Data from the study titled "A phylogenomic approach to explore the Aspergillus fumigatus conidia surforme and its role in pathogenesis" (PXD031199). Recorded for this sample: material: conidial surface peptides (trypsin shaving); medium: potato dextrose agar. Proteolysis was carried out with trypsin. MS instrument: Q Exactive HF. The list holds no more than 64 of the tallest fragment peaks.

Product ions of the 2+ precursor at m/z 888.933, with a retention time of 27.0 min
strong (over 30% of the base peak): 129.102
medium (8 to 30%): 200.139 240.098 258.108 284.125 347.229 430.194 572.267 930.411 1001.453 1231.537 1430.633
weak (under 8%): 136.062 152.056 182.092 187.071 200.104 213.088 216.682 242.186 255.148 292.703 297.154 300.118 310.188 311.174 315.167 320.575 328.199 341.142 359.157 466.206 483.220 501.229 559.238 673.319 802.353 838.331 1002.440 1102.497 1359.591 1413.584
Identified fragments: y3 +KLS at 347.229; b3 +KGE at 315.167; b5 +GE at 501.229; b6 +A at 572.267; b7 +T at 673.319; b8 +E at 802.353; b9 +Q at 930.411; b10 +A at 1001.453; b11 +T at 1102.497; b12 +E at 1231.537; b13 +Q at 1359.591; b14 +A at 1430.633; b3-H2O at 297.154; b5-H2O at 483.220; internal GEA-H2O at 240.098; internal GEA at 258.108; internal QAK at 328.199; internal TEQ-H2O at 341.142; internal TEQ at 359.157; internal ATEQ at 430.194
Best candidate: KGEGEATEQATEQAKLS, probability 0.99
Molecular formula: C72H121N21O31
Calculated mass: 1775.8537 Da
Intensity explained: 42%
Bonds covered: 11 of 16